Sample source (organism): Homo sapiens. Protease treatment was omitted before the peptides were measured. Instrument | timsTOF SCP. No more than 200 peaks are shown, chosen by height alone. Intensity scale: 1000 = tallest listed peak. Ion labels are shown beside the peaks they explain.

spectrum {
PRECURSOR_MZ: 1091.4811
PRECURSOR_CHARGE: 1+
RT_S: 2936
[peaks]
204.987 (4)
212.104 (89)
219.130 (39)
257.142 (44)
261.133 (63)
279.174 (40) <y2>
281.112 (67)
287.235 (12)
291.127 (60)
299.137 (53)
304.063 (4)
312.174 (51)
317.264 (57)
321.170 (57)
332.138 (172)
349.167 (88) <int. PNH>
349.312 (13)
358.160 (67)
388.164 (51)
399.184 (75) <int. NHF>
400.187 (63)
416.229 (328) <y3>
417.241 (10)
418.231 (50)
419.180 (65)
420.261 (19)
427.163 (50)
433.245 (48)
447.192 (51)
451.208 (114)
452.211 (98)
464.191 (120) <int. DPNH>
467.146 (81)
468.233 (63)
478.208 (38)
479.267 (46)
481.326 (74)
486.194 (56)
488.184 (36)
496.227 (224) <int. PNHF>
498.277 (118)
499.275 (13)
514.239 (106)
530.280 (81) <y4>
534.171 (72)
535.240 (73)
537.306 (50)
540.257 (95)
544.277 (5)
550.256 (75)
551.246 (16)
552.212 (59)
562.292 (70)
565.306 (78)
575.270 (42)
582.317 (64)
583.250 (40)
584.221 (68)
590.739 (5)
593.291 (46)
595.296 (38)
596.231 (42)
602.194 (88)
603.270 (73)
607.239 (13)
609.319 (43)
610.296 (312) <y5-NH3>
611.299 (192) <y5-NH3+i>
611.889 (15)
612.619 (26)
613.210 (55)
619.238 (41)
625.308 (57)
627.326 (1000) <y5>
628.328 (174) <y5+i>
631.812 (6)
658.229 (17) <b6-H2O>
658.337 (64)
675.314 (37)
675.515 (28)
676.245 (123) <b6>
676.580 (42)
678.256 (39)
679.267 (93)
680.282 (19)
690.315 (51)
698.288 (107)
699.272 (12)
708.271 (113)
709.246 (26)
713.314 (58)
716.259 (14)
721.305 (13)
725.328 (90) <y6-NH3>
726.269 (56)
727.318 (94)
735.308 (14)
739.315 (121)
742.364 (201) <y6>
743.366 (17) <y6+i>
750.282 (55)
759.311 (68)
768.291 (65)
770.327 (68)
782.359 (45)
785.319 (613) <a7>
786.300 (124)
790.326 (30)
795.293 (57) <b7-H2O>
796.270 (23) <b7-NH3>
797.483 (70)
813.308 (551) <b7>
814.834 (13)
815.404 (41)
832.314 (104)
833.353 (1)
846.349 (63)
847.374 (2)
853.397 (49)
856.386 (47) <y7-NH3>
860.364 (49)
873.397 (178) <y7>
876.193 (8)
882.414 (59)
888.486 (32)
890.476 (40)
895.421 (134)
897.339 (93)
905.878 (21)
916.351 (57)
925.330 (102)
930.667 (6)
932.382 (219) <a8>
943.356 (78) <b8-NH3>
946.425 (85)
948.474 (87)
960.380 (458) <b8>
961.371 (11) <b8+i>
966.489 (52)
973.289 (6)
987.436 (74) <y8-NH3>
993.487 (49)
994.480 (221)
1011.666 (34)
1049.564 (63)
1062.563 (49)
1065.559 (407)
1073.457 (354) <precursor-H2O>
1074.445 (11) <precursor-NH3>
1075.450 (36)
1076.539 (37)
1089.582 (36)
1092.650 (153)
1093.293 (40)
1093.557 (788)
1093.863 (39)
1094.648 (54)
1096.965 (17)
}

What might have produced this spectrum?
{"SMMDPNHFL": "99%"}

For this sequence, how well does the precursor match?
By calculation the m/z is 1091.4649, which means an error of +14.9 ppm.

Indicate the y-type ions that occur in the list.
y2, y3, y4, y5, y6 and y7.